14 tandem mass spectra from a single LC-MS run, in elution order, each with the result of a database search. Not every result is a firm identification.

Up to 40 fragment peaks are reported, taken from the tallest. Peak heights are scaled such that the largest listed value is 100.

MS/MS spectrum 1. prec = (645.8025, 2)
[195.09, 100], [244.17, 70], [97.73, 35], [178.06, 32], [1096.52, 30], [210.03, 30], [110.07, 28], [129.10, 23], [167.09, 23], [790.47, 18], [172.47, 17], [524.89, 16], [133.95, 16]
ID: GHNDVWNSHPK (toss-up)
Identified fragments: imm. H 110.07 | y(1)-H2O 129.10 | a(2) 167.09 | b(2) 195.09 | y(2) 244.17 | y(9) 1096.52

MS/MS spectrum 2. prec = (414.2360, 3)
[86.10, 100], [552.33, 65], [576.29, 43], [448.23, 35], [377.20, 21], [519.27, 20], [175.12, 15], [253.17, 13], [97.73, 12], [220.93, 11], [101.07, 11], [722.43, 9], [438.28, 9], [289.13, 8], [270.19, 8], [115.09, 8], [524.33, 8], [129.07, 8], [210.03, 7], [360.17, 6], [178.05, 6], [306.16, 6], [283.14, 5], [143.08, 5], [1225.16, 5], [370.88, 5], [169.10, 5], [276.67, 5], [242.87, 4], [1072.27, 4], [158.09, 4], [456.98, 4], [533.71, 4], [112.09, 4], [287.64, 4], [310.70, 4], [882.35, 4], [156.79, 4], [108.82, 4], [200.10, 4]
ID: LRPANIGAAAMR (near certain)
Order not fixed by the main ion series: L1-R2, P3-A4
Identified fragments: imm. L/I 86.10 | internal GA-CO 101.07 | imm. R-NH3 112.09 | internal AA-CO 115.09 | internal GA 129.07 | internal AA 143.08 | y(1)-NH3 158.09 | internal PA 169.10 | y(1) 175.12 | internal GAA 200.10 | b(2)-NH3 253.17 | b(2) 270.19 | b(5)++ 276.67 | internal PAN 283.14 | y(2)-NH3 289.13 | y(2) 306.16 | y(3)-NH3 360.17 | y(3) 377.20 | b(4) 438.28 | y(4) 448.23 | y(5) 519.27 | a(5) 524.33 | b(5) 552.33 | y(6) 576.29 | b(7) 722.43

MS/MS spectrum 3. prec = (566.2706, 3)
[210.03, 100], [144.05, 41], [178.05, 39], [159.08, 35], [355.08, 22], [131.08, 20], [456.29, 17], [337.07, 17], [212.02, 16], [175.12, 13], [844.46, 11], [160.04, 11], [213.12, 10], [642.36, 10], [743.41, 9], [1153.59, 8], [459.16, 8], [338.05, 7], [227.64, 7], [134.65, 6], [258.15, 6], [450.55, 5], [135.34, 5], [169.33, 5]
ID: SAVPDMDHTTGEPALR (very likely)
Order not fixed by the main ion series: S1-A2, P4-H8, G11-E12, P13-L15
Identified fragments: a(2) 131.08 | b(2) 159.08 | y(1) 175.12 | b(3) 258.15 | y(4) 456.29 | internal PDMD 459.16 | y(6) 642.36 | y(7) 743.41 | y(8) 844.46

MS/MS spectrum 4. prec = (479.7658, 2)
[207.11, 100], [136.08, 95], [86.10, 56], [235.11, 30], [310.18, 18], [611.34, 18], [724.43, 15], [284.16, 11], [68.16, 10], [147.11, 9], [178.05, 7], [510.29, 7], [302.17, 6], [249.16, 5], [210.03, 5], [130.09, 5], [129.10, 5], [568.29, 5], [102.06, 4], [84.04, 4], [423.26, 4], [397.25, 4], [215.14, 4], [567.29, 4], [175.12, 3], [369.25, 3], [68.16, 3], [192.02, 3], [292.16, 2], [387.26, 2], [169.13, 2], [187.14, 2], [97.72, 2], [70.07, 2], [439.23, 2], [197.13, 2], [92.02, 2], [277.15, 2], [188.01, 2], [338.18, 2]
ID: AYLTSLYK (near certain)
Order not fixed by the main ion series: A1-Y2
Identified fragments: imm. L/I 86.10 | y(1)-H2O 129.10 | y(1)-NH3 130.09 | imm. Y 136.08 | y(1) 147.11 | internal LT-CO 187.14 | internal LT-H2O 197.13 | a(2) 207.11 | internal LT 215.14 | b(2) 235.11 | internal YL-CO 249.16 | internal YL 277.15 | internal LTS-H2O 284.16 | y(2)-H2O 292.16 | internal LTS 302.17 | y(2) 310.18 | y(3) 423.26 | y(4) 510.29 | y(5) 611.34 | y(6) 724.43

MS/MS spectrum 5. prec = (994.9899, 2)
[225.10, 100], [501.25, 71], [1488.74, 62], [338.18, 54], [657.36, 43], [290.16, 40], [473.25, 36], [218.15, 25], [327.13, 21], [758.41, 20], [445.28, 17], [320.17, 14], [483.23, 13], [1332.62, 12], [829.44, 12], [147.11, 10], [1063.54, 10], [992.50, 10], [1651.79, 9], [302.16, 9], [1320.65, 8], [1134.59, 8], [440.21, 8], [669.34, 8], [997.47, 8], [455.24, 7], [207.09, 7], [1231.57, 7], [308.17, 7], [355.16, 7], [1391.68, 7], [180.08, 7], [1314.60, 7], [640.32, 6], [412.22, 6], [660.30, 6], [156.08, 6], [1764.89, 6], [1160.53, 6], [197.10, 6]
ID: HSLYPAGEAAYATPDNIAK (near certain)
Order not fixed by the main ion series: H1-S2, G7-E8, P14-D15, N16-I17
Identified fragments: y(1) 147.11 | a(2) 197.10 | b(2)-H2O 207.09 | y(2) 218.15 | b(2) 225.10 | b(3)-H2O 320.17 | internal PDN 327.13 | b(3) 338.18 | internal PAGE 355.16 | internal PDNI 440.21 | y(4) 445.28 | a(4) 473.25 | b(4)-H2O 483.23 | b(4) 501.25 | y(6)-NH3 640.32 | y(6) 657.36 | b(6) 669.34 | y(7) 758.41 | y(8) 829.44 | y(9) 992.50 | b(10) 997.47 | y(10) 1063.54 | y(11) 1134.59 | b(11) 1160.53 | b(12) 1231.57 | b(13)-H2O 1314.60 | y(13) 1320.65 | b(13) 1332.62 | y(14) 1391.68 | y(15) 1488.74 | y(16) 1651.79 | y(17) 1764.89

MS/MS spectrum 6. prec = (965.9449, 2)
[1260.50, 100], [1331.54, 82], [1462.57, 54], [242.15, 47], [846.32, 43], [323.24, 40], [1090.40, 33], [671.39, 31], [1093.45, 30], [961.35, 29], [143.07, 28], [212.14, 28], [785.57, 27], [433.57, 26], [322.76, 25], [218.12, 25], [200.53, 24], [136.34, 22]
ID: KVLQMAGIEDC(+57.02)YTC(+57.02)SR (very likely)
Order not fixed by the main ion series: K1-Q4, G7-I8, C11-R16
Identified fragments: internal LQ 242.15 | b(3)-H2O 323.24 | b(6) 671.39 | y(6) 846.32 | y(7) 961.35 | y(8) 1090.40 | y(10) 1260.50 | y(11) 1331.54 | y(12) 1462.57

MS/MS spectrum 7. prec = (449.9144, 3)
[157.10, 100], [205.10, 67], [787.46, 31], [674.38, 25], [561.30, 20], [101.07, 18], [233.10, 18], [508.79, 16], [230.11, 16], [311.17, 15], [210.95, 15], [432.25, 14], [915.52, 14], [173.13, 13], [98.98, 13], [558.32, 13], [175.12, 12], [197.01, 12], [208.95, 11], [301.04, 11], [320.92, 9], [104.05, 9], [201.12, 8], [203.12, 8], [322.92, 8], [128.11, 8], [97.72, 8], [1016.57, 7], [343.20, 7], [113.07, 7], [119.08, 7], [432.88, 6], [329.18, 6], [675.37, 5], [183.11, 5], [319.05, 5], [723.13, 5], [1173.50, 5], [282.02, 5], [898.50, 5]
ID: TMVTQLLEKER (near certain)
Order not fixed by the main ion series: T1-M2, K9-E10
Identified fragments: imm. Q 101.07 | imm. M 104.05 | internal VT-CO 173.13 | y(1) 175.12 | internal VT-H2O 183.11 | internal VT 201.12 | a(2) 205.10 | internal TQ 230.11 | b(2) 233.10 | y(5)-NH3++ 329.18 | internal TQL 343.20 | y(3) 432.25 | y(8)++ 508.79 | y(9)++ 558.32 | y(4) 561.30 | y(5) 674.38 | y(6) 787.46 | y(7)-NH3 898.50 | y(7) 915.52 | y(8) 1016.57

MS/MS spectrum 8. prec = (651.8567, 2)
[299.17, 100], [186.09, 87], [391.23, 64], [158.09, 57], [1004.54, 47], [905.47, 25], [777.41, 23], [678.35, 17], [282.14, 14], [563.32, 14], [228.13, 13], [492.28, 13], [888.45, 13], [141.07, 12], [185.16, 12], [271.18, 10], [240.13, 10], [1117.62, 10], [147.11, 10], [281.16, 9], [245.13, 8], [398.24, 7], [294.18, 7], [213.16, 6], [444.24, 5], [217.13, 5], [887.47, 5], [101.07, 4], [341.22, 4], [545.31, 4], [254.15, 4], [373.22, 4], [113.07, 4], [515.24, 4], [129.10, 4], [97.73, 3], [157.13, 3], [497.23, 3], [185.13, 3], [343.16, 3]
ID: NAIVQVDATPFK (near certain)
Order not fixed by the main ion series: N1-A2
Identified fragments: imm. Q 101.07 | y(1)-H2O 129.10 | y(1) 147.11 | internal AI-CO 157.13 | a(2) 158.09 | internal AI 185.13 | internal IV-CO 185.16 | b(2) 186.09 | internal IV 213.16 | internal PF-CO 217.13 | internal VQ 228.13 | internal PF 245.13 | a(3) 271.18 | b(3)-H2O 281.16 | b(3)-NH3 282.14 | y(2) 294.18 | b(3) 299.17 | internal IVQ 341.22 | internal QVD 343.16 | y(3)-H2O 373.22 | y(3) 391.23 | b(4) 398.24 | y(8)-H2O++ 444.24 | y(4) 492.28 | y(5)-H2O 545.31 | y(5) 563.32 | y(6) 678.35 | y(7) 777.41 | y(8)-H2O 887.47 | y(8)-NH3 888.45 | y(8) 905.47 | y(9) 1004.54 | y(10) 1117.62

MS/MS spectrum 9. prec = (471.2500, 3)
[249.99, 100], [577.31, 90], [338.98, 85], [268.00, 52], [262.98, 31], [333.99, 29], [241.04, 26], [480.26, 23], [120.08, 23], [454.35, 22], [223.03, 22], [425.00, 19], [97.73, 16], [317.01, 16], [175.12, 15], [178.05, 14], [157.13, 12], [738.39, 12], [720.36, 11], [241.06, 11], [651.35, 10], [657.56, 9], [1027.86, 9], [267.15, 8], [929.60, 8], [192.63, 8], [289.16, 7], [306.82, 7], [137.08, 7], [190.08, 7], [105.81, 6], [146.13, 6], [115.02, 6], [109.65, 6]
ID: KFLFDSPPAAYR (very likely)
Order not fixed by the main ion series: K1-D5, A9-Y11
Identified fragments: imm. F 120.08 | y(1) 175.12 | y(5)++ 289.16 | y(4) 480.26 | y(5) 577.31 | b(5) 651.35 | b(6)-H2O 720.36 | b(6) 738.39

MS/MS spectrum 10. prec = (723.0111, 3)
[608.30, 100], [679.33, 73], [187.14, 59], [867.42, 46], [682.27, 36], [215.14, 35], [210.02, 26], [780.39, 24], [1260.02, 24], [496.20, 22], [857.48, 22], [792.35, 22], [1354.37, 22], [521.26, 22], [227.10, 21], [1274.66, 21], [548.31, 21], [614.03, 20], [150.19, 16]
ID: TILGYPGPEDADASTASSTASR (very likely)
Order not fixed by the main ion series: T1-I2, L3-Y5, P6-A13, S18-R22
Identified fragments: a(2) 187.14 | b(2) 215.14 | internal PE 227.10 | internal PGPED 496.20 | y(5) 521.26 | b(5) 548.31 | y(6) 608.30 | y(7) 679.33 | y(8) 780.39 | y(9) 867.42

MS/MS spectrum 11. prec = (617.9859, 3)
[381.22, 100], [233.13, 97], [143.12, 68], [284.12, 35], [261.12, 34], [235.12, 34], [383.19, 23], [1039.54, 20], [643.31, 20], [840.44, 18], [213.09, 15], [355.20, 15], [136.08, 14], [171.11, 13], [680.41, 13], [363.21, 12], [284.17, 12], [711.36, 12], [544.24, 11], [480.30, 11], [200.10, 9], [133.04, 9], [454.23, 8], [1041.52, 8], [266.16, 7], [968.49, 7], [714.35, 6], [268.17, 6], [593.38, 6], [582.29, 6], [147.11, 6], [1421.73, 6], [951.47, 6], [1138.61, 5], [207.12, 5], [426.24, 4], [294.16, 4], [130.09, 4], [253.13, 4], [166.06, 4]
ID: GLPYPDAVAQC(+57.02)SLVPHK (near certain)
Order not fixed by the main ion series: G1-L2, P5-D6
Identified fragments: y(1)-NH3 130.09 | imm. C(cam) 133.04 | imm. Y 136.08 | a(2) 143.12 | y(1) 147.11 | b(2) 171.11 | internal AQ 200.10 | internal PH-CO 207.12 | internal PD 213.09 | internal PY-CO 233.13 | internal PH 235.12 | internal PY 261.12 | y(2)-H2O 266.16 | b(3) 268.17 | internal PDA 284.12 | y(2) 284.17 | y(3)-H2O 363.21 | y(3) 381.22 | internal PDAV 383.19 | internal PDAVA 454.23 | y(4) 480.30 | internal PYPDA 544.24 | internal PDAVAQ 582.29 | y(5) 593.38 | b(6) 643.31 | y(6) 680.41 | y(13)++ 711.36 | b(7) 714.35 | y(7) 840.44 | y(8)-NH3 951.47 | y(8) 968.49 | y(9) 1039.54 | y(10) 1138.61 | y(13) 1421.73

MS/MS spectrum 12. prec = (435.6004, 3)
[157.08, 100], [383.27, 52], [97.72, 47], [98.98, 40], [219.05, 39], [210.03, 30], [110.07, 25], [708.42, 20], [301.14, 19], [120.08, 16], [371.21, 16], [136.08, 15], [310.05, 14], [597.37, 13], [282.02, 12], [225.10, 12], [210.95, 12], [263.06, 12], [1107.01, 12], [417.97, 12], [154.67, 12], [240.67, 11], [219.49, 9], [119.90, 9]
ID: LRIPPMLLHSK (very likely)
Order not fixed by the main ion series: L1-I3, P5-M6, H9-K11
Identified fragments: imm. H 110.07 | b(4)++ 240.67 | y(3) 371.21 | b(3) 383.27 | y(5) 597.37 | b(6) 708.42

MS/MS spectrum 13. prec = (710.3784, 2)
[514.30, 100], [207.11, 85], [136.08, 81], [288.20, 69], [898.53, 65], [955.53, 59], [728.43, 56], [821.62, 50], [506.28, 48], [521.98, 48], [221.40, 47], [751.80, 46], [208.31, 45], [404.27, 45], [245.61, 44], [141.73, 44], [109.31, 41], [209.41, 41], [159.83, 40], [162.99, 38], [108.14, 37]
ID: AYTEGGLTIPELR (very likely)
Order not fixed by the main ion series: A1-G5, G6-L7, T8-I9, P10-E11, L12-R13
Identified fragments: imm. Y 136.08 | a(2) 207.11 | y(2) 288.20 | y(4) 514.30 | y(6) 728.43 | y(8) 898.53

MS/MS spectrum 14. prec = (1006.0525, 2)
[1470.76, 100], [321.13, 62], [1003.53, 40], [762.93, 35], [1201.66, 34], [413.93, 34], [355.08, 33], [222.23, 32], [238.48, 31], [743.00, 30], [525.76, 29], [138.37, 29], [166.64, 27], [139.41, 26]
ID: KGLLEPGDVVGPAAGGAAYLR (toss-up)
Identified fragments: y(11) 1003.53 | y(13) 1201.66 | y(16) 1470.76

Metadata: This one is from Chlamydomonas reinhardtii. Enzymatic digestion was performed using trypsin. The experiment used Q Exactive as its mass spectrometer.